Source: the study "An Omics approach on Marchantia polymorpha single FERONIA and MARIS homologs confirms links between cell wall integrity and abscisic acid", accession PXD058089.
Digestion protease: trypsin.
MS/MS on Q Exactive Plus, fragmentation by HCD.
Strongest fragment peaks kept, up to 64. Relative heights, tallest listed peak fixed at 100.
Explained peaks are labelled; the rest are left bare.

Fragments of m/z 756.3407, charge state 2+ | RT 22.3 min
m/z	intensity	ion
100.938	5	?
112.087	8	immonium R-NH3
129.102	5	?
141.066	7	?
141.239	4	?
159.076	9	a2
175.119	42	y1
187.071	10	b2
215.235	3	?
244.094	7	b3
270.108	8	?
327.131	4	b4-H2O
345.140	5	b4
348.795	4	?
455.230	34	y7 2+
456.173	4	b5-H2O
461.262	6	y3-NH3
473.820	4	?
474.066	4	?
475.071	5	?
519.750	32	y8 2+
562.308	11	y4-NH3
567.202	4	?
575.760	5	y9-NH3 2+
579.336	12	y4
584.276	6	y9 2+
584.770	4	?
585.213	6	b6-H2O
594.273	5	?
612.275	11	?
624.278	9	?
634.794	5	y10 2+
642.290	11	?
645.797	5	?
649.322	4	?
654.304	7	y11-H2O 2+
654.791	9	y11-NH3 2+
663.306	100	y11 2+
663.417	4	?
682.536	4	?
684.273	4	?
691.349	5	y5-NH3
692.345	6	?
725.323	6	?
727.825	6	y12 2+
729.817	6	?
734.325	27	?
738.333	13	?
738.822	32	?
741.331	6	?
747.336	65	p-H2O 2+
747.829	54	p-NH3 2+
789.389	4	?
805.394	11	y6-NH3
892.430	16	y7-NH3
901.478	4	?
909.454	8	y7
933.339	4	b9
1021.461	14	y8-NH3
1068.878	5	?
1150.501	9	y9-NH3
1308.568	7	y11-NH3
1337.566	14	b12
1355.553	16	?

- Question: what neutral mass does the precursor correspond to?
  1510.667 Da; that is (m/z − 1.00728) times 2.

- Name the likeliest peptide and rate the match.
  - GEGTEESNETFRR, firm

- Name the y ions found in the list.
  y1, y4, y7, y8, y9, y10, y11 and y12.